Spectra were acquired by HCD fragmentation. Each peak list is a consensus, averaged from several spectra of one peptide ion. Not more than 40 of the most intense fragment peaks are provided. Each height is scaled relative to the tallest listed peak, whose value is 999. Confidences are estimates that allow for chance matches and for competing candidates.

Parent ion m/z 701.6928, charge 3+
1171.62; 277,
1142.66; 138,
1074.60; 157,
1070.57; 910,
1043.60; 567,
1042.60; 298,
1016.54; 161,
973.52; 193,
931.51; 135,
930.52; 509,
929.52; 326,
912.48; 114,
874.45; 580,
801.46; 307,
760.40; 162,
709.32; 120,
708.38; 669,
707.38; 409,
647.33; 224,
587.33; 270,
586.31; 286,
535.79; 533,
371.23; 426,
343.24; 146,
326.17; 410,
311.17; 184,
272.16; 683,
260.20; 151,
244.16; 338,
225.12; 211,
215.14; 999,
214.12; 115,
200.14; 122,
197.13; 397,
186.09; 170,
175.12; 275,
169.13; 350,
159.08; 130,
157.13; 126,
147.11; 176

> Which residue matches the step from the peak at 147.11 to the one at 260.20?
A difference of 113.09 is observed; it matches leucine or isoleucine (L/I), residue mass 113.08.

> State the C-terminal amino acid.
That is lysine (K).

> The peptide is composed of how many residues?
18 residues long.

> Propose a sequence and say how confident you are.
1. M[Oxidation]SDLAREITPVNIEEELK	0.99

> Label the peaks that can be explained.
y1+ 147.11 | y2+ 260.20 | y5+ 647.33 | y6+ 760.40 | y7+ 874.45 | y8+ 973.52 | y9+ 1070.57 | y9++ 535.79 | y10+ 1171.62 | y10++ 586.31 | y12++ 707.38 | y3-H2O+ 371.23 | int PVN 311.17

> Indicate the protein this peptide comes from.
DNA gyrase subunit A (gyrA, P0AES4), residues 1 to 18.

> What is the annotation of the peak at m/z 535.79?
m/z 535.79: y9++, the last 9 residues (PVNIEEELK), charge 2+.